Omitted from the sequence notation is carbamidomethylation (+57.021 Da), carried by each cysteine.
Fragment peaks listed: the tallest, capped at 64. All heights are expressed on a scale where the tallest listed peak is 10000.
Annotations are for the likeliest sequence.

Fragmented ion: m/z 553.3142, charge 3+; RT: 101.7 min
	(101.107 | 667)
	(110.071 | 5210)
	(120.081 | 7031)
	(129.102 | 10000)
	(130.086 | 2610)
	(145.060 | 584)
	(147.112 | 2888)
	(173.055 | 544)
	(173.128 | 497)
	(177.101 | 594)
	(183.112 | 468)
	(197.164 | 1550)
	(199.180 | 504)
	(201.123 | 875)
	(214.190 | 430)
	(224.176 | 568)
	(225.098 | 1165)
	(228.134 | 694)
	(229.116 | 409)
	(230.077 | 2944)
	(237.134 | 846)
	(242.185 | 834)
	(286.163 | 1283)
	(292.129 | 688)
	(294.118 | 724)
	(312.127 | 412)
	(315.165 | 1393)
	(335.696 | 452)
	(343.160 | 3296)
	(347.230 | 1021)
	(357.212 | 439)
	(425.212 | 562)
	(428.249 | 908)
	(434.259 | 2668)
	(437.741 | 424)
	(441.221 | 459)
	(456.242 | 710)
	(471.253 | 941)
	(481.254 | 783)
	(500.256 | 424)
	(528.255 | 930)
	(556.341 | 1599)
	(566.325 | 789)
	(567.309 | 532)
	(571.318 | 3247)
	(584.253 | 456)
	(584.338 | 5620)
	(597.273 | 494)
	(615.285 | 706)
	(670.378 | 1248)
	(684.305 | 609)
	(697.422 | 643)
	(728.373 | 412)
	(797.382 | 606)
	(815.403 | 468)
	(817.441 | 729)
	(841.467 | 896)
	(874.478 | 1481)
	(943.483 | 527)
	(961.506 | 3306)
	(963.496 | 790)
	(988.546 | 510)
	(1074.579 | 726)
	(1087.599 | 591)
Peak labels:
* 129.102 = y1-H2O
* 584.338 = b5
* 343.160 = int(LDN)
* 147.112 = y1
* 434.259 = y4
* 130.086 = y1-NH3
* 556.341 = a5
* 347.230 = y3
* 471.253 = b4
* 242.185 = b2
* 566.325 = b5-H2O
* 456.242 = int(LDNI)
* 101.107 = a1
* 697.422 = b6
* 224.176 = b2-H2O
* 567.309 = b5-NH3
* 357.212 = b3
* 214.190 = a2
First choice: KLDNILLTSPESLSK
Confidence in the match: 0.99
Also possible: n/a
Mods: none
Molecular formula: C73H128N18O25
Precursor error: -5.4 ppm
Share of listed intensity explained: 41%
Bonds covered: 8 of 14
Peptide ends: one end was not made by the enzyme

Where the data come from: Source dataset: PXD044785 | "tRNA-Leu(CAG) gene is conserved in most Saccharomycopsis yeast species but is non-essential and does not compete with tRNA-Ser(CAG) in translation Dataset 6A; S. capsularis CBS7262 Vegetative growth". The sample was prepared from Saccharomycopsis capsularis. Cells scraped from YPD agar; Preomics iST lysis, LysC/trypsin digestion, optional iST column fractionation; C18 nanoLC (60 min for fractions, 180 min for whole lysate) on Q Exactive, DDA top-12 HCD. Experimental condition: strain: CBS7262; material: cells; time: vegetative growth, 3 days; medium: YPD agar. Digestion protease: trypsin. Spectra were acquired by HCD fragmentation; the instrument was Q Exactive.